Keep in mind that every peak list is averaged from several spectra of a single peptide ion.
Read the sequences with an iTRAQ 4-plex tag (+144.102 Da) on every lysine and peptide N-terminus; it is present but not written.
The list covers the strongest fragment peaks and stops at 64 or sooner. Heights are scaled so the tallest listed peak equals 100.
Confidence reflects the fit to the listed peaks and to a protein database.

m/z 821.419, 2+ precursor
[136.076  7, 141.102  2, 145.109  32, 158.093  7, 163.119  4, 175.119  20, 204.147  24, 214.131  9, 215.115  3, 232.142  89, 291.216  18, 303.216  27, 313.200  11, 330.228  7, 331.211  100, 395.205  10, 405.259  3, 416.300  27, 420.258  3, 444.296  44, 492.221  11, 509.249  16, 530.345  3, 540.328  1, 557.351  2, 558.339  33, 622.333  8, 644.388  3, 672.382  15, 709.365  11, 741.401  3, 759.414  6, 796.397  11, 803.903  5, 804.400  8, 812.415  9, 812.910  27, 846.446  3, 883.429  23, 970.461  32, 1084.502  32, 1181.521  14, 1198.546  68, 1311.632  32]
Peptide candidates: {"SVINNSSSSINYGR": 0.99}
Formula: C65[13C]3H112N21[15N]O25; Intensity explained: 94%; Cleavages seen: 12 of 13
Explained peaks:
175.119  y1 +R
395.205  y3 +YG
509.249  y4 +N
622.333  y5 +I
709.365  y6 +S
796.397  y7 +S
883.429  y8 +S
970.461  y9 +S
1084.502  y10 +N
1198.546  y11 +N
1311.632  y12 +I
232.142  b1 +S
331.211  b2 +V
444.296  b3 +I
558.339  b4 +N
672.382  b5 +N
759.414  b6 +S
846.446  b7 +S
158.093  y1-17
214.131  y2-18
215.115  y2-17
492.221  y4-17
1181.521  y11-17
313.200  b2-18
540.328  b4-18
741.401  b6-18
204.147  a1
303.216  a2
416.300  a3
530.345  a4
644.388  a5
812.415  precursor-18^2
812.910  precursor-17^2
136.076  imm(Y)
145.109  intact tag

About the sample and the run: Sample source (organism): Plasmodium falciparum. Dissociation method: HCD.